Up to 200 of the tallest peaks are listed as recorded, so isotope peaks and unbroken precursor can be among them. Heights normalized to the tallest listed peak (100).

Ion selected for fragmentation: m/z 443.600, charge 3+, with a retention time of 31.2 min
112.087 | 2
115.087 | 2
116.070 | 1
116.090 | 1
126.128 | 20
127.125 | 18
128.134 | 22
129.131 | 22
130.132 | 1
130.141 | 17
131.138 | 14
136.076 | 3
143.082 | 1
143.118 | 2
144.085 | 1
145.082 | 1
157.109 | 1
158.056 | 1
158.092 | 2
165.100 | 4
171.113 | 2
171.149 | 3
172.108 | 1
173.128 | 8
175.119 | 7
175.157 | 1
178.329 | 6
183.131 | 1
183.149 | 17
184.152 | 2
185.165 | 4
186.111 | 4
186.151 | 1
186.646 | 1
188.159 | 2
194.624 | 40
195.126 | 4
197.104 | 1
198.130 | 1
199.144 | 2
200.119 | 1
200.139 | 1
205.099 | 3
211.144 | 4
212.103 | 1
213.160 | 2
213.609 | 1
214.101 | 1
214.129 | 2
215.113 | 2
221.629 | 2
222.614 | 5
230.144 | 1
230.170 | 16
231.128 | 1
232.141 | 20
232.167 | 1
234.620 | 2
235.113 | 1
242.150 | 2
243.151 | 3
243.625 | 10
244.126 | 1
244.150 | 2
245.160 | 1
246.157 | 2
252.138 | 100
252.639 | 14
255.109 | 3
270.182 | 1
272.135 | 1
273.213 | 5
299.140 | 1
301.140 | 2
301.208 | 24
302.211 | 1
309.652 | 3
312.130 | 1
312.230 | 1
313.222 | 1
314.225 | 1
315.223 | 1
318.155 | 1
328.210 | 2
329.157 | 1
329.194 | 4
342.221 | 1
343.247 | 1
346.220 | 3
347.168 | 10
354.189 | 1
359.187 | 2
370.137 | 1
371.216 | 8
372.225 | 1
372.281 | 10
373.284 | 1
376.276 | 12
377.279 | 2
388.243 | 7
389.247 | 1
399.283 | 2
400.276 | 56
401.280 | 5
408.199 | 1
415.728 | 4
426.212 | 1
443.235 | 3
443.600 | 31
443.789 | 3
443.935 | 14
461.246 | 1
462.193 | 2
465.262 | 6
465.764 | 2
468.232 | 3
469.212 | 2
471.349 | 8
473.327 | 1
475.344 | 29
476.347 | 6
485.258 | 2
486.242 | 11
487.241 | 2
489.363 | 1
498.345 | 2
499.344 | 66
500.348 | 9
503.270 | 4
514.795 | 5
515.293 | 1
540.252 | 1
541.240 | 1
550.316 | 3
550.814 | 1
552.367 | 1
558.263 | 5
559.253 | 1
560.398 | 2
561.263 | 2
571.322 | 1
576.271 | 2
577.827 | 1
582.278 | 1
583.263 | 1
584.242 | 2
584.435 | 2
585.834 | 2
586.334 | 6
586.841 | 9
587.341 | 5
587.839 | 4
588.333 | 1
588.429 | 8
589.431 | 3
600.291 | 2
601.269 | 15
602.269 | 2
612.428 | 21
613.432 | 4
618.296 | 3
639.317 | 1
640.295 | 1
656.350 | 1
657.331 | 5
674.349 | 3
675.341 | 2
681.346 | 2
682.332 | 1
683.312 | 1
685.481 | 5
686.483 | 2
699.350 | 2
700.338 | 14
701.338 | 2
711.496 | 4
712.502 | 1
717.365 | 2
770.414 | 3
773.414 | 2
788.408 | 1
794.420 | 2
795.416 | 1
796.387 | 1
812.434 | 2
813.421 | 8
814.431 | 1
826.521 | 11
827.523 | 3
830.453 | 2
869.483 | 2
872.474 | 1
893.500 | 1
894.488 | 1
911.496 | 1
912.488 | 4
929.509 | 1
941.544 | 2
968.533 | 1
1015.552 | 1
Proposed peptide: [TMT6plex]-AVVIVDDRGR (99%)
Molecular formula: C54[13C]4H102N17[15N]O17; Calculated monoisotopic mass: 1327.7775 Da; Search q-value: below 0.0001; Measured neutral mass: 1327.778 Da; Order not shown by the fragments: none
Matched peaks:
175.119,y1
232.141,y2
388.243,y3
194.624,y3++
503.270,y4
252.138,y4++
618.296,y5
309.652,y5++
717.365,y6
359.187,y6++
830.453,y7
415.728,y7++
929.509,y8
465.262,y8++
514.795,y9++
301.208,b1
400.276,b2
499.344,b3
612.428,b4
711.496,b5
826.521,b6
941.544,b7
157.109,y1-H2O
158.092,y1-NH3
214.129,y2-H2O
215.113,y2-NH3
371.216,y3-NH3
186.111,y3-NH3++
485.258,y4-H2O
486.242,y4-NH3
243.625,y4-NH3++
600.291,y5-H2O
601.269,y5-NH3
301.140,y5-NH3++
699.350,y6-H2O
700.338,y6-NH3
812.434,y7-H2O
813.421,y7-NH3
912.488,y8-NH3
273.213,a1
372.281,a2
471.349,a3
584.435,a4
443.600,prec+++
171.149,VV-CO internal
185.165,VI-CO internal
199.144,VV internal
213.160,VI internal
272.135,DR internal
312.230,VVI internal
329.157,DRG internal
112.087,immonium R-NH3
230.170,intact tag
126.128,tag reporter
127.125,tag reporter
128.134,tag reporter
129.131,tag reporter
130.132,tag reporter
130.141,tag reporter
131.138,tag reporter
195.126,y3++ isotope
244.126,y4-NH3++ isotope
252.639,y4++ isotope
302.211,b1 isotope
373.284,a2 isotope
389.247,y3 isotope
401.280,b2 isotope
443.935,prec+++ isotope
465.764,y8++ isotope
500.348,b3 isotope
515.293,y9++ isotope
602.269,y5-NH3 isotope
613.432,b4 isotope
701.338,y6-NH3 isotope
712.502,b5 isotope
814.431,y7-NH3 isotope
827.523,b6 isotope

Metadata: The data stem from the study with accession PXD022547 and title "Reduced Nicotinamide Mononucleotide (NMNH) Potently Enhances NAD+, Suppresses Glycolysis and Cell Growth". The sample derives from Homo sapiens. Conditions of this sample: material: cultured cells. Proteins were proteolysed with trypsin. Instrument used: Orbitrap Fusion Lumos. Fragmentation used: HCD.